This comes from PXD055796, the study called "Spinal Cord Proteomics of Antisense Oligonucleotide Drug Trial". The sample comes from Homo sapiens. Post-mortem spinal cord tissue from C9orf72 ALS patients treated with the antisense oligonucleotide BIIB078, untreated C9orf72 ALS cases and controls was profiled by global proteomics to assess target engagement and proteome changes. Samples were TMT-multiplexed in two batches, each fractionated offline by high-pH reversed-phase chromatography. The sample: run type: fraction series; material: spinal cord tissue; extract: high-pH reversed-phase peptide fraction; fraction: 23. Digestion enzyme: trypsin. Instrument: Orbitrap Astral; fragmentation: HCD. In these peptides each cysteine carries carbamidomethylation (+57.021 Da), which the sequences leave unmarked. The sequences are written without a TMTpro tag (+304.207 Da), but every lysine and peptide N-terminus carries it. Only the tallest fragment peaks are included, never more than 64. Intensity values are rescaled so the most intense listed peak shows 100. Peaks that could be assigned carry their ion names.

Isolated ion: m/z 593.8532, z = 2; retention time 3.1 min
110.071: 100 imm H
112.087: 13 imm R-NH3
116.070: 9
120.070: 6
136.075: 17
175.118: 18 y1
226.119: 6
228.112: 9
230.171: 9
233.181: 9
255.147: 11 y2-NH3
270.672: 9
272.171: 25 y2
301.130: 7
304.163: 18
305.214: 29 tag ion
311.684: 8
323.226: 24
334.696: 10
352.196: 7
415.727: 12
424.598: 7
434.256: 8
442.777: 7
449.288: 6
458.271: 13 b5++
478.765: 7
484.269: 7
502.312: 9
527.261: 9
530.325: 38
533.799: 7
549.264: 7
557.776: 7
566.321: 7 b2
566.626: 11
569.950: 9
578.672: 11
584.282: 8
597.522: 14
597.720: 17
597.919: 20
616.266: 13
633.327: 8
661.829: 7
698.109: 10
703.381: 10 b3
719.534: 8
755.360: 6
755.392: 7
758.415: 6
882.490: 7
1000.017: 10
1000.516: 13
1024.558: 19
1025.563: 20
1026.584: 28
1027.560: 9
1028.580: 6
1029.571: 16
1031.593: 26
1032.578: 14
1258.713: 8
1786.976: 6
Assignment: FNHLVPR, probability 0.85; alternatively something else, probability 0.15
Mods: only the fixed ones; Monoisotopic mass: 1185.6943 Da; Intensity explained: 27%; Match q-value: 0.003; Taxon: Homo sapiens; Measured neutral mass: 1185.692 Da; Order not shown by the fragments: F1-N2, L4-V5